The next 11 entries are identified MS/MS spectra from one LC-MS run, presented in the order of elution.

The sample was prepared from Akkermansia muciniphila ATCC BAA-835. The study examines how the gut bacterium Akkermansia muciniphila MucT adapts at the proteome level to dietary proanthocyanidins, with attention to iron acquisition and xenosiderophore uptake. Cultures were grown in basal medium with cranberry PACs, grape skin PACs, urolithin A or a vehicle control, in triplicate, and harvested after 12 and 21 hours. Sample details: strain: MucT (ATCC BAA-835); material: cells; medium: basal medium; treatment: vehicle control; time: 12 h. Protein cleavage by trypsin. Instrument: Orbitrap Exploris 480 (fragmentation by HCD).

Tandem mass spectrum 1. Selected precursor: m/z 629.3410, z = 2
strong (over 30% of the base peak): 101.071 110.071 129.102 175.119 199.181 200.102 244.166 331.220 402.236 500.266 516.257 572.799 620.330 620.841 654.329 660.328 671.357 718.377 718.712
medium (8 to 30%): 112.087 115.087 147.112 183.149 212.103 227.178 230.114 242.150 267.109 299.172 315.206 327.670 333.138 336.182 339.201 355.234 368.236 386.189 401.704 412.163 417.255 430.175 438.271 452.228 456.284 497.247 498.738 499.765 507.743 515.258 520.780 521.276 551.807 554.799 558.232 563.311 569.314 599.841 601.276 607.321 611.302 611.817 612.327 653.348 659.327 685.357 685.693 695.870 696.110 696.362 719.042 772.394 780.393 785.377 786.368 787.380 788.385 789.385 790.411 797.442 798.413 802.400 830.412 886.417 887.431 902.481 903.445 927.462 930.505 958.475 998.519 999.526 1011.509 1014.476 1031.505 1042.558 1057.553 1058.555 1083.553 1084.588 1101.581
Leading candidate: LIQTMPGGERR (firm)
Bond coverage: 8 of 10 | Protein: Aerotolerance regulator N-terminal domain-containing protein (Amuc_1165, B2URA5)
Fragment annotation: {"101.071": "Q immonium", "112.087": "R-NH3 immonium", "175.119": "y1", "199.181": "a2", "212.103": "int. PGG", "227.178": "b2", "327.670": "y6-NH3++", "331.220": "y2", "336.182": "y6++", "355.234": "b3", "401.704": "y7++", "438.271": "b4-H2O", "452.228": "y8++", "456.284": "b4", "497.247": "int. PGGER", "507.743": "y9-NH3++", "516.257": "y9++", "569.314": "b5-H2O", "572.799": "y10++", "620.330": "precursor-H2O++", "653.348": "y6-H2O", "654.329": "y6-NH3", "671.357": "y6", "785.377": "y7-NH3", "798.413": "b8", "802.400": "y7", "886.417": "y8-NH3", "903.445": "y8", "927.462": "b9", "1014.476": "y9-NH3", "1031.505": "y9", "1083.553": "b10"}

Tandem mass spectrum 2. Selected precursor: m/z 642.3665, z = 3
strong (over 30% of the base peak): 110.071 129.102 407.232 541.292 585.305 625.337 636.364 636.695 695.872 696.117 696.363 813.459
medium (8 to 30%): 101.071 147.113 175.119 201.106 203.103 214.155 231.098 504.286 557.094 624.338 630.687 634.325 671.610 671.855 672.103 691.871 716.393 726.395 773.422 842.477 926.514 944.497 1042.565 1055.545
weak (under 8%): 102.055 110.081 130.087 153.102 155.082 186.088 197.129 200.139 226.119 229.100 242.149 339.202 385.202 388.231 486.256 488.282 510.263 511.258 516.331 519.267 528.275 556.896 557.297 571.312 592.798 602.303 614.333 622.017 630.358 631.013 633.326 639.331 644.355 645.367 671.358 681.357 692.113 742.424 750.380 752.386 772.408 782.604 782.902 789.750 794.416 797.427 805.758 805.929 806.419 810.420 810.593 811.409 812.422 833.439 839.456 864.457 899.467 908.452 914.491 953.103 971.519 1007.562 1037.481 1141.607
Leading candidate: QIAETKLVAGTPAEKAAAR (firm)
Bond coverage: 12 of 18 | Protein: Vitamin B12-dependent ribonucleotide reductase (Amuc_1970, B2UNR7)
Fragment annotation: {"101.071": "a1", "102.055": "E immonium", "175.119": "y1", "214.155": "a2", "242.149": "b2", "388.231": "y4", "407.232": "y8++", "516.331": "y5", "571.312": "y12++", "636.364": "precursor-H2O+++", "636.695": "precursor-NH3+++", "645.367": "y6", "716.393": "y7", "742.424": "y15++", "813.459": "y8", "842.477": "y17++", "914.491": "y9", "971.519": "y10", "1042.565": "y11"}

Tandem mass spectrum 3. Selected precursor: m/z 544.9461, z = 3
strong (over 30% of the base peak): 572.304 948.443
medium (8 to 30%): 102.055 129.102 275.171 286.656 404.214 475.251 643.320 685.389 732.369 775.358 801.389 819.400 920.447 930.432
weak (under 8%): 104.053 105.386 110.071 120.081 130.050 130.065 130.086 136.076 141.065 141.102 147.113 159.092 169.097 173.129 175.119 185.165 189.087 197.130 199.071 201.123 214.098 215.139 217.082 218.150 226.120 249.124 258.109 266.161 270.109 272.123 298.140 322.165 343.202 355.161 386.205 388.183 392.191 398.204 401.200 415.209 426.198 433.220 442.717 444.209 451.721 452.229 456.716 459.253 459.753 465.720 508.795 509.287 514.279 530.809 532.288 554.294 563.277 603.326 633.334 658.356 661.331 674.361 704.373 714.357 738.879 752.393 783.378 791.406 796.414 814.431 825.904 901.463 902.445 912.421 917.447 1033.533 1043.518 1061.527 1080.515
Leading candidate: EFRVEASELPAEGAK (firm)
Bond coverage: 13 of 14 | Protein: Large ribosomal subunit protein uL3 (rplC, B2UMU0)
Fragment annotation: {"102.055": "a1", "120.081": "F immonium", "129.102": "y1-H2O", "130.086": "y1-NH3", "141.102": "int. PA-CO", "147.113": "y1", "169.097": "int. PA", "189.087": "int. SE-CO", "199.071": "int. SE-H2O", "201.123": "y2-NH3", "217.082": "int. SE", "218.150": "y2", "249.124": "a2", "258.109": "int. AEG", "275.171": "y3", "286.656": "y6++", "298.140": "int. PAE", "322.165": "b5-H2O++", "355.161": "int. PAEG", "386.205": "y4-H2O", "401.200": "b7-H2O++", "404.214": "y4", "415.209": "b3-H2O", "426.198": "int. PAEGA", "433.220": "b3", "442.717": "y9-NH3++", "465.720": "b8-H2O++", "475.251": "y5", "514.279": "b4-H2O", "532.288": "b4", "554.294": "y6-H2O", "572.304": "y6", "633.334": "a5", "643.320": "b5-H2O", "661.331": "b5", "685.389": "y7", "704.373": "a6", "714.357": "b6-H2O", "732.369": "b6", "752.393": "y14++", "791.406": "a7", "796.414": "y8-H2O", "801.389": "b7-H2O", "814.431": "y8", "819.400": "b7", "901.463": "y9", "920.447": "a8", "930.432": "b8-H2O", "948.443": "b8", "1033.533": "a9", "1043.518": "b9-H2O", "1061.527": "b9"}

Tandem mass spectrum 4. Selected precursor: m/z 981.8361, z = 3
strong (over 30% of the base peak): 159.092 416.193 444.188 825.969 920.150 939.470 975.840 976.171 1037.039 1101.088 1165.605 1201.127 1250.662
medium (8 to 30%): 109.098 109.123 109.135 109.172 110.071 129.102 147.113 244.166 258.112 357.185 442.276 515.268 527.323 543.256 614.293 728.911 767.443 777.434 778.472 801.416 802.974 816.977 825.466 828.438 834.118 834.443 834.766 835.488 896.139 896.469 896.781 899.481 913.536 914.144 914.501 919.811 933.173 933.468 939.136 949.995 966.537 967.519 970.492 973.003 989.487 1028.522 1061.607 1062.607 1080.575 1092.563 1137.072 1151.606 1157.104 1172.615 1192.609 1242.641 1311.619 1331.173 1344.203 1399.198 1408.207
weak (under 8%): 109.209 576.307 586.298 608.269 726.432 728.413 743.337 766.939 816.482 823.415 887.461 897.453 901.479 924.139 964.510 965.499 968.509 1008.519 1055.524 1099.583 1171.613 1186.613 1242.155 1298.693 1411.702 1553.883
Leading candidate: ADAWVAEKGSRPMVFFANMGPLRQHK (firm)
Bond coverage: 16 of 25 | Protein: Methylmalonyl-CoA mutase (Amuc_1984, B2UNS9)
Fragment annotation: {"110.071": "H immonium", "129.102": "y1-H2O", "147.113": "y1", "159.092": "W immonium", "258.112": "b3", "416.193": "a4", "444.188": "b4", "543.256": "b5", "576.307": "y10++", "586.298": "b11++", "614.293": "b6", "743.337": "b7", "778.472": "y6", "823.415": "b15++", "835.488": "y7", "896.139": "y23+++", "896.469": "y23+++ M+1", "919.811": "y24+++", "920.150": "y24+++ M+1", "966.537": "y8", "975.840": "precursor-H2O+++", "976.171": "precursor-NH3+++", "989.487": "b18++", "1008.519": "y17++", "1028.522": "y18-NH3++", "1037.039": "y18++", "1080.575": "y9", "1092.563": "y19-NH3++", "1101.088": "y19++", "1151.606": "y10", "1157.104": "y20-NH3++", "1165.605": "y20++", "1192.609": "y21-NH3++", "1201.127": "y21++", "1242.155": "y22-NH3++", "1250.662": "y22++", "1298.693": "y11", "1399.198": "b25++"}

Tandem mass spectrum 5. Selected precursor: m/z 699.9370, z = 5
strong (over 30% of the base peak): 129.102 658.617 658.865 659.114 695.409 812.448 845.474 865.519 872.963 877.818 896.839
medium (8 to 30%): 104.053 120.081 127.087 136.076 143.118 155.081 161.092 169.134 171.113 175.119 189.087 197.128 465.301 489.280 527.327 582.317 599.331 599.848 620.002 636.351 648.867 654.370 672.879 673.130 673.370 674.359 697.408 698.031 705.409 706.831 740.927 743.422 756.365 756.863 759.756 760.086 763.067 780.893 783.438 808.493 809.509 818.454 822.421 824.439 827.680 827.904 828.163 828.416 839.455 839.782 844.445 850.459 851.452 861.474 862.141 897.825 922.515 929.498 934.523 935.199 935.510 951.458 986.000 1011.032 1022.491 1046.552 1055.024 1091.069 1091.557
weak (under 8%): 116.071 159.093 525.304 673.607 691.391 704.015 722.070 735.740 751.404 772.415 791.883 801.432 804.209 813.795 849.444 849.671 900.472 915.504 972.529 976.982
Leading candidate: TSGMTDKYQFEVSADGKNWTKVAEGEFSNLR (good)
Bond coverage: 8 of 30 | Protein: alpha-L-fucosidase (Amuc_0392, B2UNB9)
Fragment annotation: {"104.053": "M immonium", "120.081": "F immonium", "136.076": "Y immonium", "159.093": "W immonium", "161.092": "a2", "175.119": "y1", "189.087": "b2", "489.280": "y4", "636.351": "y5", "822.421": "y7", "951.458": "y8", "1022.491": "y9", "1055.024": "y19++"}

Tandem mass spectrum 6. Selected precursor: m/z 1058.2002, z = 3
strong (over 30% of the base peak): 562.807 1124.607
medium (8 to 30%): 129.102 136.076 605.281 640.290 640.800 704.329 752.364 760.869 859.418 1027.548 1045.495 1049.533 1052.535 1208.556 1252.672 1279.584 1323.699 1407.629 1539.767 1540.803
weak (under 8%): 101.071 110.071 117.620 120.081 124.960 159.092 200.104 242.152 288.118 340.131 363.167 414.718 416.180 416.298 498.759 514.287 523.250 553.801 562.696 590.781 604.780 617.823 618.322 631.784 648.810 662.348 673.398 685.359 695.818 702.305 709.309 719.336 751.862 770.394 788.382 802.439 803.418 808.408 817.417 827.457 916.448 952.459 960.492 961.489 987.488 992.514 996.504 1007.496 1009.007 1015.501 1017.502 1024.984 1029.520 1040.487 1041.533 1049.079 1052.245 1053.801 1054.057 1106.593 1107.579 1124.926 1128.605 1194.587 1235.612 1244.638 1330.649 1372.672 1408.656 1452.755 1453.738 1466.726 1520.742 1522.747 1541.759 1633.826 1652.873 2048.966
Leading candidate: KLGSNNACAWYAQLISEAQPPQEQELRK (firm)
Bond coverage: 18 of 27 | Protein: Sel1 domain protein repeat-containing protein (Amuc_2163, B2UPU2)
Fragment annotation: {"101.071": "Q immonium", "129.102": "y1-H2O", "136.076": "Y immonium", "159.092": "W immonium", "200.104": "int. AQ", "242.152": "int. QL", "288.118": "int. SEA", "363.167": "int. YAQ", "416.180": "int. SEAQ", "416.298": "y3", "514.287": "y8++", "523.250": "b10++", "553.801": "y9-H2O++", "562.807": "y9++", "604.780": "b11++", "605.281": "b11++ M+1", "617.823": "y10-H2O++", "618.322": "y10-NH3++", "631.784": "b12-NH3++", "640.290": "b12++", "662.348": "y11++", "673.398": "y5", "685.359": "b7", "695.818": "b13-NH3++", "704.329": "b13++", "751.862": "b14-H2O++", "752.364": "b14-NH3++", "760.869": "b14++", "770.394": "y13++", "788.382": "b8", "802.439": "y6", "808.408": "b15-H2O++", "817.417": "b15++", "859.418": "b9", "916.448": "b17-H2O++", "952.459": "b18-NH3++", "1015.501": "y27+++", "1024.984": "b19++", "1027.548": "y8", "1045.495": "b10", "1052.535": "precursor-NH3+++", "1106.593": "y9-H2O", "1107.579": "y9-NH3", "1124.607": "y9", "1208.556": "b11", "1235.612": "y21-H2O++", "1244.638": "y21++", "1252.672": "y10", "1279.584": "b12", "1323.699": "y11", "1407.629": "b13", "1452.755": "y12", "1520.742": "b14", "1522.747": "y27++", "1539.767": "y13", "1633.826": "b15", "1652.873": "y14", "2048.966": "b19"}

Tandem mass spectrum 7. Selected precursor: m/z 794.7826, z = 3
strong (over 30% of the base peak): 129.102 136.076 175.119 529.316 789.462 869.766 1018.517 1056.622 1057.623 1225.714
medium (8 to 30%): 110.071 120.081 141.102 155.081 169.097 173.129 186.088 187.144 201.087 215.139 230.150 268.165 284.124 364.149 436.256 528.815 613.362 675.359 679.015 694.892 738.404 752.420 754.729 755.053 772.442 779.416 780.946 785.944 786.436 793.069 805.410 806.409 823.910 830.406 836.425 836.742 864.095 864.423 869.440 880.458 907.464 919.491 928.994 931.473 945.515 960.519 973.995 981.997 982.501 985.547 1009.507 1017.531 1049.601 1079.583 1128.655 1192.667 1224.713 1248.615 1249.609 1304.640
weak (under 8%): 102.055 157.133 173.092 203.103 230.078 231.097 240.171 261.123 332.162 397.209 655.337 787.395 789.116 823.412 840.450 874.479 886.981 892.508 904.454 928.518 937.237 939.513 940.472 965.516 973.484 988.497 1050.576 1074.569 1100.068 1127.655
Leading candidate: ANVKDALQVLNSALAAKGWERK (good)
Bond coverage: 9 of 21 | Protein: Acetolactate synthase (Amuc_1650, B2UM25)
Fragment annotation: {"102.055": "E immonium", "129.102": "y1-H2O", "186.088": "b2", "675.359": "y5", "786.436": "y6-NH3", "789.116": "precursor-NH3+++", "840.450": "b8", "874.479": "y7", "892.508": "y16++", "928.518": "y8-NH3", "939.513": "b9", "945.515": "y8", "985.547": "y18++", "1049.601": "y19++"}
Probable co-eluting peptide: EAYPAPGIPVIFSAR (2+), giving y1 175.119, b2 201.087, b3 364.149, y7 789.462, y10 1056.622, y11 1127.655

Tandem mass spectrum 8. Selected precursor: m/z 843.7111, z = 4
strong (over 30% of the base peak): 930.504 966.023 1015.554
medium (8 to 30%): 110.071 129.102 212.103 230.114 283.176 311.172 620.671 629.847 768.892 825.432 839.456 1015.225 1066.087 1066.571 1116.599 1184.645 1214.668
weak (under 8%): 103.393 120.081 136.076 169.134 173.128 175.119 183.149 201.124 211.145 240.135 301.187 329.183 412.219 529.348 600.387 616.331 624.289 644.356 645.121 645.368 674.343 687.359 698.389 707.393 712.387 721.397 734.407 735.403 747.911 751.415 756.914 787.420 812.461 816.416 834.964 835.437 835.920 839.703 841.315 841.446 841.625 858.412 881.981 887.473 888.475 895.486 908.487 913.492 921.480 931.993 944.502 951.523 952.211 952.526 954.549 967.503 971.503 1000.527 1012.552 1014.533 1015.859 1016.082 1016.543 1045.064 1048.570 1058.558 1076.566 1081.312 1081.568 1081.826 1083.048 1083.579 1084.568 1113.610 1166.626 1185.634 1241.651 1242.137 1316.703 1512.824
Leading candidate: AGTVTEEKKPVTTVAPLLYDLTSLQREAANR (firm)
Bond coverage: 15 of 30 | Protein: DNA topoisomerase (Amuc_0898, B2UQJ6)
Fragment annotation: {"136.076": "Y immonium", "173.128": "int. TV-CO", "175.119": "y1", "183.149": "int. PL-CO", "201.124": "int. TV", "211.145": "int. PL", "212.103": "b3-H2O", "230.114": "b3", "301.187": "a4", "311.172": "b4-H2O", "329.183": "b4", "412.219": "b5-H2O", "620.671": "y16+++", "629.847": "y11++", "644.356": "y17+++", "687.359": "y12++", "712.387": "b14-H2O++", "721.397": "b14++", "747.911": "b15-H2O++", "756.914": "b15++", "768.892": "y13++", "816.416": "b8", "825.432": "y14++", "839.456": "precursor-NH3++++", "839.703": "precursor-NH3++++ M+1", "881.981": "y15++", "930.504": "y16++", "944.502": "b9", "966.023": "y17++", "1015.225": "y27+++", "1015.554": "y18++", "1048.570": "b20-H2O++", "1066.087": "y19++", "1066.571": "b30+++", "1116.599": "y20++", "1214.668": "y22++", "1512.824": "b15"}

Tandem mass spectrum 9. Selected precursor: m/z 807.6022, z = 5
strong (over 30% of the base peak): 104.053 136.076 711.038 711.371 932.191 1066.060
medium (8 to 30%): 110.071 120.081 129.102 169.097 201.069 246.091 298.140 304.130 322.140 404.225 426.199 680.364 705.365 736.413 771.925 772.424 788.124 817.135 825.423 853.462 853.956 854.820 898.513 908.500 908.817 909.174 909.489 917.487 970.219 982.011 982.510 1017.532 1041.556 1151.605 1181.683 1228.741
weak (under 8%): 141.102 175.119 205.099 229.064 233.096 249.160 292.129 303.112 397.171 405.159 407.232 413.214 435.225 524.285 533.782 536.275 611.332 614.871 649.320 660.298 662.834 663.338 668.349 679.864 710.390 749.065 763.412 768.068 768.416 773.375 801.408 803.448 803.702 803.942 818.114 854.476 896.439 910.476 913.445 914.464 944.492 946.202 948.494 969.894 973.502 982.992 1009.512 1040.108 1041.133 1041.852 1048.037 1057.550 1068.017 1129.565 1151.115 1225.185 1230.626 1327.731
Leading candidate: MNGFNVLHPMGWDSFGLPAEQYAIKTGQHPSVTTFR (good)
Bond coverage: 19 of 35 | Protein: Leucine--tRNA ligase (leuS, B2UM29)
Fragment annotation: {"104.053": "M immonium", "110.071": "H immonium", "120.081": "F immonium", "136.076": "Y immonium", "175.119": "y1", "229.064": "b2-NH3", "246.091": "b2", "292.129": "int. SFG", "298.140": "int. PAE", "303.112": "b3", "404.225": "y7++", "426.199": "int. PAEQ", "524.285": "y4", "660.298": "int. PAEQYA", "679.864": "y12++", "680.364": "y12++ M+1", "710.390": "y6", "711.038": "y19+++", "711.371": "y19+++ M+1", "736.413": "y13++", "763.412": "y14-NH3++", "771.925": "y14++", "772.424": "y14++ M+1", "853.462": "y15++", "853.956": "y15++ M+1", "913.445": "b8", "917.487": "y16++", "944.492": "y8", "973.502": "y17-NH3++", "982.011": "y17++", "982.510": "y17++ M+1", "1017.532": "y18++", "1057.550": "y19-NH3++", "1066.060": "y19++", "1129.565": "y10", "1151.115": "y21++", "1230.626": "y11"}
Probable co-eluting peptide: ASYLTMLSPSVSGKVDKVHPLFNVGEIVLK (4+), giving b3 322.140, b4 435.225, b5 536.275, y11 1228.741

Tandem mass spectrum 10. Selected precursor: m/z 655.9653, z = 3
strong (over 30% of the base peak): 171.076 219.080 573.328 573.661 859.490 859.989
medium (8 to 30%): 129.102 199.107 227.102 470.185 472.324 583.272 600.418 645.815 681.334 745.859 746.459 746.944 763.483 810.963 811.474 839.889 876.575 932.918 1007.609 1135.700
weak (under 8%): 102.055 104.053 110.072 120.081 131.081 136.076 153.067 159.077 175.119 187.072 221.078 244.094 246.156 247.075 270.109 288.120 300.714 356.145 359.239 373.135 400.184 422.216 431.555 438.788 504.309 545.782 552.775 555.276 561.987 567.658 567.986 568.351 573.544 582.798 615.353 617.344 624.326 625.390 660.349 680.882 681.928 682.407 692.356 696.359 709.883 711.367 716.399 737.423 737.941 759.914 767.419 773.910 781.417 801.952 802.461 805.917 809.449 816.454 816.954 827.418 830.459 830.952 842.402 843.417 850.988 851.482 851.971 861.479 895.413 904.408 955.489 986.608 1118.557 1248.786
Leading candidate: TGEGMEAWCEEIVERAR (good)
Bond coverage: 9 of 16 | Protein: Hydrogenase accessory protein HypB (Amuc_1398, B2UKU9)
Fragment annotation: {"102.055": "E immonium", "104.053": "M immonium", "131.081": "a2", "159.077": "b2", "175.119": "y1", "246.156": "y2", "270.109": "b3-H2O", "288.120": "b3", "552.775": "y9++", "645.815": "y10++", "681.334": "y11++", "745.859": "y12++", "839.889": "y14++", "904.408": "y15++", "932.918": "y16++"}
Probable co-eluting peptide: DMPEENIKMLYKLLAR (3+), giving b2 247.075, y3 359.239, y4 472.324, y5 600.418, y6 763.483, y8 1007.609, y9 1135.700, y10 1248.786

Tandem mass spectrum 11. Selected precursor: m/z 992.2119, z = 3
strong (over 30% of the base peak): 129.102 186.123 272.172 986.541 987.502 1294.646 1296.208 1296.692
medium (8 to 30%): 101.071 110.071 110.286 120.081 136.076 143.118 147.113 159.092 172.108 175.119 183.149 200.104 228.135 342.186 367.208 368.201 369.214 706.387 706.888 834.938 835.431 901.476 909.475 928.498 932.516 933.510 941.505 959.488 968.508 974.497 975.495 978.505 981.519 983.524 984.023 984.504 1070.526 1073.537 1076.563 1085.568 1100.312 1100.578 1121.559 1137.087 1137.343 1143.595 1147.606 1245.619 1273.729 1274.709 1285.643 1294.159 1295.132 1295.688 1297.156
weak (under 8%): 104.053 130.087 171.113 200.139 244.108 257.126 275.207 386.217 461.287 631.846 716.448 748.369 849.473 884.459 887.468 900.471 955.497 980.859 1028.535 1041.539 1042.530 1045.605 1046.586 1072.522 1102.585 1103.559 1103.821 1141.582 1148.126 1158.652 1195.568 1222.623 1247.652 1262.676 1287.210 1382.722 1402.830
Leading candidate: QAGKPTVAILDNAYMKDLLTDALAWKK (good)
Bond coverage: 10 of 26 | Protein: DUF4340 domain-containing protein (Amuc_0006, B2UL64)
Fragment annotation: {"101.071": "a1", "104.053": "M immonium", "129.102": "y1-H2O", "130.087": "y1-NH3", "136.076": "Y immonium", "147.113": "y1", "159.092": "W immonium", "172.108": "a2", "200.104": "b2", "257.126": "b3", "275.207": "y2", "367.208": "b4-H2O", "369.214": "int. PTVA", "386.217": "int. AWK", "461.287": "y3", "631.846": "b13-NH3++", "716.448": "y6", "849.473": "b9-NH3", "900.471": "b17-NH3++", "932.516": "y8", "986.541": "precursor-NH3+++", "1045.605": "y9", "1102.585": "y19-H2O++", "1121.559": "b21-NH3++", "1262.676": "b13-NH3", "1273.729": "y11", "1287.210": "y23-NH3++", "1295.688": "y23++"}